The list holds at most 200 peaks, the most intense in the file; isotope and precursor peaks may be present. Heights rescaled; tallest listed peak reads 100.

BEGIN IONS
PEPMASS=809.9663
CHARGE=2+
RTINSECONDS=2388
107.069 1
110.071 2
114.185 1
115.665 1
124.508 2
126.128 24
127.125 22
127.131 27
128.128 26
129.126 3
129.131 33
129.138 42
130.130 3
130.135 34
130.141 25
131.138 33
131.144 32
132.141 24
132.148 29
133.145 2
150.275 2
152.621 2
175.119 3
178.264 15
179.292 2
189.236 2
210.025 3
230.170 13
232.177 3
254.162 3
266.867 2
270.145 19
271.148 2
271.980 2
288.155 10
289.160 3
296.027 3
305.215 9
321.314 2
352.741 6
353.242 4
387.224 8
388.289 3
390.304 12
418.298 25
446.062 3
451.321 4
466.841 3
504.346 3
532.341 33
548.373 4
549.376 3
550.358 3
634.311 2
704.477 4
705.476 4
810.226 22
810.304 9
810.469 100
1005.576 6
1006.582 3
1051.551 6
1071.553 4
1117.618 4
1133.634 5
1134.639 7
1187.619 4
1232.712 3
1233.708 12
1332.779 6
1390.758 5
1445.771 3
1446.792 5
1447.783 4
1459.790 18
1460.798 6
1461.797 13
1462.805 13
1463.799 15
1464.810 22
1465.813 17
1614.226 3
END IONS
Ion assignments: 451.321 -> y(1), 548.373 -> y(2), 704.477 -> y(3), 1005.576 -> y(5), 1133.634 -> y(6), 1232.712 -> y(7), 288.155 -> b(3), 387.224 -> b(4), 1071.553 -> b(9), 270.145 -> b(3)-H2O, 305.215 -> cleaved tag, 126.128 -> reporter ion, 127.125 -> reporter ion, 127.131 -> reporter ion, 128.128 -> reporter ion, 129.126 -> reporter ion, 129.131 -> reporter ion, 129.138 -> reporter ion, 130.130 -> reporter ion, 130.135 -> reporter ion, 130.141 -> reporter ion, 131.138 -> reporter ion, 131.144 -> reporter ion, 132.141 -> reporter ion, 132.148 -> reporter ion, 133.145 -> reporter ion, 271.148 -> b(3)-H2O isotope, 289.160 -> b(3) isotope, 549.376 -> y(2) isotope, 705.476 -> y(3) isotope, 1006.582 -> y(5) isotope, 1134.639 -> y(6) isotope
Call: TSVVVQWDRPK[TMTpro]
Certainty: 99%
Not ruled out: nothing close
Formula: C67[13C]7H120N18[15N]2O20; Monoisotopic mass: 1617.9163 Da; Protein match: Myomesin 2 (Myom2, Q14BI5); Protein positions: 626-636; Neutral mass: 1617.918 Da

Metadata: Sample organism: Mus musculus. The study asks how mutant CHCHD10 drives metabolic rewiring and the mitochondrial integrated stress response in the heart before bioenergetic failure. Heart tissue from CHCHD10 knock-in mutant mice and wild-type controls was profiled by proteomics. Sample details: material: heart. enzyme=trypsin. Acquired on Orbitrap Fusion Lumos with HCD.